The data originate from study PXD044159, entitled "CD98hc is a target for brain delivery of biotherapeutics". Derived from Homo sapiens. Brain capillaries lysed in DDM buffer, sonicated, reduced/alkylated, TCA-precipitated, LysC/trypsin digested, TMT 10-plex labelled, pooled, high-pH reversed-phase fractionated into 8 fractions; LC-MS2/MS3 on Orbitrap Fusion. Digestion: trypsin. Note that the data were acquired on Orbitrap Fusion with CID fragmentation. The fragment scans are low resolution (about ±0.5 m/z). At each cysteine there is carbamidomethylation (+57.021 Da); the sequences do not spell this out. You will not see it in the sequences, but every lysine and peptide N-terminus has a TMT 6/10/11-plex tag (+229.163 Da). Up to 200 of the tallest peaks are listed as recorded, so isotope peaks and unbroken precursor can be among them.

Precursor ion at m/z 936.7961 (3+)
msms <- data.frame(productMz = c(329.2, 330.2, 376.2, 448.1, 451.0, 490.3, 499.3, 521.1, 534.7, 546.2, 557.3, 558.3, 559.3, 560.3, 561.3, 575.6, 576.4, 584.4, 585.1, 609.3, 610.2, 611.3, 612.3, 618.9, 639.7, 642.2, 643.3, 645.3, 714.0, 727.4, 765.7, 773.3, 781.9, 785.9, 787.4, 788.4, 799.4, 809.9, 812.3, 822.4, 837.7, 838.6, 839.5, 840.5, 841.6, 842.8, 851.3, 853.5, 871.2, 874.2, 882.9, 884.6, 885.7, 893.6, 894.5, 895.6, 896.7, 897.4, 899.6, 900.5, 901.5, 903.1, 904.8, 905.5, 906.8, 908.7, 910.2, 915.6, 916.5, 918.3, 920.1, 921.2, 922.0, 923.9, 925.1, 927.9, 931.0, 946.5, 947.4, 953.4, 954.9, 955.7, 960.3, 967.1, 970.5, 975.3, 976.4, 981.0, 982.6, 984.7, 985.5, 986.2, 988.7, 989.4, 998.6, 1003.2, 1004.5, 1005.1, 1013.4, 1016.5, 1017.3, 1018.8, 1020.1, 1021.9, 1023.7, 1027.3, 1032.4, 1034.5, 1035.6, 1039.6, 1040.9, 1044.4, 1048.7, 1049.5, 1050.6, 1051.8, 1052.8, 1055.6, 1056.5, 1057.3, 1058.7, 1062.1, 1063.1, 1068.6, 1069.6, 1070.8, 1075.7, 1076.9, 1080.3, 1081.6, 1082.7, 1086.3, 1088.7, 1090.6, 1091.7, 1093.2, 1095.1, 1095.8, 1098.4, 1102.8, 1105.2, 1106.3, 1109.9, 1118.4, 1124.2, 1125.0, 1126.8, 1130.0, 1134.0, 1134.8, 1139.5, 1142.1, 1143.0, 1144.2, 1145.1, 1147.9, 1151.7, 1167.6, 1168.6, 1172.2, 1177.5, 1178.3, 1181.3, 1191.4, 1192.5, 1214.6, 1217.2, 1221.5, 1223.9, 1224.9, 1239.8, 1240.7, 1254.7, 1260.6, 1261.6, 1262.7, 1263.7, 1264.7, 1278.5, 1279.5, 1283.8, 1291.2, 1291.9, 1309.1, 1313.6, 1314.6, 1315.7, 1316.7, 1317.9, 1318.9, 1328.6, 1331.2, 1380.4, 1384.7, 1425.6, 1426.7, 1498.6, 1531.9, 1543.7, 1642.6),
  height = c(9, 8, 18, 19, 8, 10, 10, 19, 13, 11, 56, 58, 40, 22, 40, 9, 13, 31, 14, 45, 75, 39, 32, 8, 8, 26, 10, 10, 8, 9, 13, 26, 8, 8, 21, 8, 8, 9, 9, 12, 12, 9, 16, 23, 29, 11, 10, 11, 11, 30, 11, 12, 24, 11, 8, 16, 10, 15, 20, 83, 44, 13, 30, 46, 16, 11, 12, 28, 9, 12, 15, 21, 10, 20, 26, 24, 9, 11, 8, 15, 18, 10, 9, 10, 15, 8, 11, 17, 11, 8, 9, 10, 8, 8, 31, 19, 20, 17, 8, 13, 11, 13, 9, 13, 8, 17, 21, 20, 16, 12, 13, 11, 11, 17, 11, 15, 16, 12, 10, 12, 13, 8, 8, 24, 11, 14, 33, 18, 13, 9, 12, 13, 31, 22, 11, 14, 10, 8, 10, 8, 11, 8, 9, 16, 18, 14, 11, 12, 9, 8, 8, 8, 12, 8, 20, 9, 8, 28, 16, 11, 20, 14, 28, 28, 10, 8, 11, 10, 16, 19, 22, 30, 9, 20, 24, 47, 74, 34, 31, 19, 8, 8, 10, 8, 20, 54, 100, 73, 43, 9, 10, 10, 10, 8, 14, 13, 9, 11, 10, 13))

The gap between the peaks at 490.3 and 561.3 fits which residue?
The distance between the peaks is 71.0, which fits the residue mass of alanine (A), 71.0.

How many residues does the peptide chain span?
24 residues in total.

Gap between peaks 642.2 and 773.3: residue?
Delta = 131.1; match: methionine (M) (residue mass 131.0).

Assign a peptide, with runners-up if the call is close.
#1 FLAPELPAVSEFSTSETMGHSADR, 99%

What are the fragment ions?
448.1  y4
642.2  y6
773.3  y7
874.2  y8
1191.4  y11
1278.5  y12
639.7  y12++
1425.6  y13
954.9  y18++
490.3  b2
561.3  b3
787.4  b5
900.5  b6
451.0  b6++
1068.6  b8
1167.6  b9
1254.7  b10
1181.3  b20++
1139.5  a9
643.3  y6 isotope
788.4  b5 isotope
901.5  b6 isotope
1069.6  b8 isotope
1168.6  b9 isotope
1192.5  y11 isotope
1279.5  y12 isotope
1426.7  y13 isotope

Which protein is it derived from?
Trifunctional enzyme subunit beta, mitochondrial (HADHB, P55084), residues 206 to 229.

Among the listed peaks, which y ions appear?
y4, y6, y7, y8, y11, y12, y13 and y18.